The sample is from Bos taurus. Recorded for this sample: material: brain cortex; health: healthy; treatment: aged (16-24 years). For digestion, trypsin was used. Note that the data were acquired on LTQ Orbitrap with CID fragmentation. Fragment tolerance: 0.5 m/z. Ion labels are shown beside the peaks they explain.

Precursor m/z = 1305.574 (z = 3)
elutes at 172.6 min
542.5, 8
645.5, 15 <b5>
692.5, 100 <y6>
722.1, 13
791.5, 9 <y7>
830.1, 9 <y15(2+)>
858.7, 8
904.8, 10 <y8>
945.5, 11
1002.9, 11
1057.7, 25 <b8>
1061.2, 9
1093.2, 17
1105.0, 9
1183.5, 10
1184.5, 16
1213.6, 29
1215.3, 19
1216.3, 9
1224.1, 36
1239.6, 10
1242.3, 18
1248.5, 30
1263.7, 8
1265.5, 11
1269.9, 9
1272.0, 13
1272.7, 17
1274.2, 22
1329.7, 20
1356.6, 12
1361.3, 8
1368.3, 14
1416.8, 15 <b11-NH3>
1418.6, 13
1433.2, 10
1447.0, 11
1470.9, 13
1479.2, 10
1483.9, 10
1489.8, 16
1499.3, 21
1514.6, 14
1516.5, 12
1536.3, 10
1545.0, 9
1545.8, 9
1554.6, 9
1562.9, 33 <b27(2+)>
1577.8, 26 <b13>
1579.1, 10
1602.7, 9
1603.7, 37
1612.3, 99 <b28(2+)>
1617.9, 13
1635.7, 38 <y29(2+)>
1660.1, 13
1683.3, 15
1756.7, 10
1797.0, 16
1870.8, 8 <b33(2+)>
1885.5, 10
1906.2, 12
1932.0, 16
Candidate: C(+57.02)IEELPEWNFDGSSTFQSEGSNSDMYLVPAAMFR
Conf.: 90%
Mods: carbamidomethylation on C1
Molecular formula: C171H248N42O58S3
Calculated monoisotopic mass: 3913.6910 Da
Share of listed intensity explained: 35%
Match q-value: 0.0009
Protein match: Glutamine synthetase (GLUL, P15103)
Protein positions: 53-86
Protein's organism: Bos taurus
Measured neutral mass: 3913.700 Da
Stretches of unproven order: C1-L5, P6-W8, N9-S13, S14-E19, G20-Y26, P29-F33